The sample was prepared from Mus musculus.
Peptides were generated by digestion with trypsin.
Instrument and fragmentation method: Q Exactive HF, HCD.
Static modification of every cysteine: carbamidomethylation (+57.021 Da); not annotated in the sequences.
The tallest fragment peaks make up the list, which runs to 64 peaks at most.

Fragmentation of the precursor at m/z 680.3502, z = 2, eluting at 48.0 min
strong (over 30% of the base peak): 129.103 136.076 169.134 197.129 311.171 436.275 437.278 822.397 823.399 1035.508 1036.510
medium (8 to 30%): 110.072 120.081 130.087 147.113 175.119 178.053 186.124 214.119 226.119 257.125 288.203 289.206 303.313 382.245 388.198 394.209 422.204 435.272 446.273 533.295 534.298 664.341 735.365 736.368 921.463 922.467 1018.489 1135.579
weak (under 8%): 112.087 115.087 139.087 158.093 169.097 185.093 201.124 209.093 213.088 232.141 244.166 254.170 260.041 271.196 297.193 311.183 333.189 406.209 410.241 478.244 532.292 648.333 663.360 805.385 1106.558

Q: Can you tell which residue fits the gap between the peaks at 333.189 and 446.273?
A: Gap of 113.084 observed, consistent with residue mass 113.084 for leucine or isoleucine (L/I).

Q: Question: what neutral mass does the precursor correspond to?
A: Neutral mass: 1358.686 Da; formula: (m/z − 1.00728) × 2.

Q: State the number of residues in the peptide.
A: The peptide has 14 residues.

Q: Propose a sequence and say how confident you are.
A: GAPVNVSSSDLTGR (0.99)

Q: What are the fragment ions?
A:
mz,ion
822.397,y8
311.171,PVN internal
1035.508,y10
446.273,y4
226.119,b3
175.119,y1
735.365,y7
921.463,y9
1018.489,y10-NH3
422.204,b5-NH3
648.333,y6
410.241,PVNV internal
158.093,y1-NH3
232.141,y2
333.189,y3
112.087,imm(R-NH3)

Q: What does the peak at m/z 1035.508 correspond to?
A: m/z 1035.508 is assigned as y10, that is, the last 10 residues (NVSSSDLTGR), charge 1+.